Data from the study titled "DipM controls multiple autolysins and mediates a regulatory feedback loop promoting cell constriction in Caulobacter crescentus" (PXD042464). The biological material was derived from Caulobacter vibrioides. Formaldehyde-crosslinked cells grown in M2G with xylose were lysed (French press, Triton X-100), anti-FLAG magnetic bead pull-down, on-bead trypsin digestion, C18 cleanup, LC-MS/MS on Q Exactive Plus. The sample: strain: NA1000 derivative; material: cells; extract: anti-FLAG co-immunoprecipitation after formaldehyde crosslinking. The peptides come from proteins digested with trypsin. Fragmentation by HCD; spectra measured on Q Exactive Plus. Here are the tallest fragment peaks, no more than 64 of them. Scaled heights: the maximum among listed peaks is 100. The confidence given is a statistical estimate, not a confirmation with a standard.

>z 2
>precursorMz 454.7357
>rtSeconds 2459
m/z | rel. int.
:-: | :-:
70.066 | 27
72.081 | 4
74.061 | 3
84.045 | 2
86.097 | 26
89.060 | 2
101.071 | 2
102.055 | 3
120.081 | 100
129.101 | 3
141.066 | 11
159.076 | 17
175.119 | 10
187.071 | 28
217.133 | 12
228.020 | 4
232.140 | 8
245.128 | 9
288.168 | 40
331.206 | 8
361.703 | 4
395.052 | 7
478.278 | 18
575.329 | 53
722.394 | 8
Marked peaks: y1 = 175.119 | y2 = 232.140 | y3 = 331.206 | y4 = 478.278 | y5 = 575.329 | y5^2 = 288.168 | y6 = 722.394 | y6^2 = 361.703 | b2 = 187.071 | a2 = 159.076 | FP-CO internal = 217.133 | FP internal = 245.128 | Imm-P = 70.066 | Imm-V = 72.081 | Imm-E-H2O = 84.045 | Imm-E = 102.055 | Imm-F = 120.081
Top candidate: GEFPFVGR, 99%
Elemental formula: C43H61N11O11 | Theoretical neutral mass: 907.4552 Da | Share of listed intensity explained: 86% | Bond coverage: 6 of 7 | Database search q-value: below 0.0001 | Protein match: Aminoacyl peptidase (CCNA_02753, A0A0H3C9W9) | Location: 470-477 | Protein's organism: Caulobacter vibrioides | Measured neutral mass: 907.457 Da | Stretches of unproven order: G1-E2